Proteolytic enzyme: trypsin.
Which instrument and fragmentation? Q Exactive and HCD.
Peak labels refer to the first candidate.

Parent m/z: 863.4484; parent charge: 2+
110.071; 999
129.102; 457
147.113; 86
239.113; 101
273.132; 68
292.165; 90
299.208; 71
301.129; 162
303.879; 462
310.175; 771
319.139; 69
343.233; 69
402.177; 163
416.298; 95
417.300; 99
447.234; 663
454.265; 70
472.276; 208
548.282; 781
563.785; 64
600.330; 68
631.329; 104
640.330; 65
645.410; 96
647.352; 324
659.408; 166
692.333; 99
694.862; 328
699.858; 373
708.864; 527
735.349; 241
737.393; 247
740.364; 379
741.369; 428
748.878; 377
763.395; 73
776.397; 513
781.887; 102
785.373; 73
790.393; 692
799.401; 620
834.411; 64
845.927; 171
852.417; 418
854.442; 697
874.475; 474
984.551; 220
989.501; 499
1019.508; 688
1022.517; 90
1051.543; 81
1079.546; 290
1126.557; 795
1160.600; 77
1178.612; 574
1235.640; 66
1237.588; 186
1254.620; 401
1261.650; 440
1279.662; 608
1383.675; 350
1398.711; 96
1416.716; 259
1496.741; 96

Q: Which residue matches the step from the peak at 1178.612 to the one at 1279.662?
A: Gap 101.050: threonine (T), residue mass 101.048.

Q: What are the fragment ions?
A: y1 +K = 147.113 | y2 +Y = 310.175 | y3 +H = 447.234 | y4 +T = 548.282 | y5 +V = 647.352 | y7 +NI = 874.475 | y8 +D = 989.501 | y9 +H = 1126.557 | y9++ = 563.785 | y10 +Q = 1254.620 | y11 +E = 1383.675 | y11++ = 692.333 | y12 +L = 1496.741 | y12++ = 748.878 | y13++ +T = 799.401 | b3 +KTL = 343.233 | b4 +E = 472.276 | b5 +Q = 600.330 | b6 +H = 737.393 | b7 +D = 852.417 | b9 +NI = 1079.546 | b10 +V = 1178.612 | b11 +T = 1279.662 | b11++ = 640.330 | b12 +H = 1416.716 | b12++ = 708.864 | b13++ +Y = 790.393 | y1-H2O = 129.102 | y2-H2O = 292.165 | y10-NH3 = 1237.588 | y12-NH3++ = 740.364 | b4-H2O = 454.265 | b7-H2O = 834.411 | b10-H2O = 1160.600 | b11-H2O = 1261.650 | b11-H2O++ = 631.329 | b12-H2O = 1398.711 | b12-H2O++ = 699.858 | b13-NH3++ = 781.887 | p-H2O++ = 854.442 | TH internal = 239.113 | HY-CO internal = 273.132 | HY internal = 301.129 | THY internal = 402.177 | Imm-H = 110.071

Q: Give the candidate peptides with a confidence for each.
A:
1) KTLEQHDNIVTHYK, confident, 99%

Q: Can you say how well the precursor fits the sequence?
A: Calc. m/z 863.4496, error -1.4 ppm.

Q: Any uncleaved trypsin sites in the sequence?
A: It contains 1, located after K1.

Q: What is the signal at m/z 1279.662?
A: m/z 1279.662 corresponds to b11, i.e. the first 11 residues (KTLEQHDNIVT), charge 1+.

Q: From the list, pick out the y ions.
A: y1, y2, y3, y4, y5, y7, y8, y9, y10, y11, y12 and y13.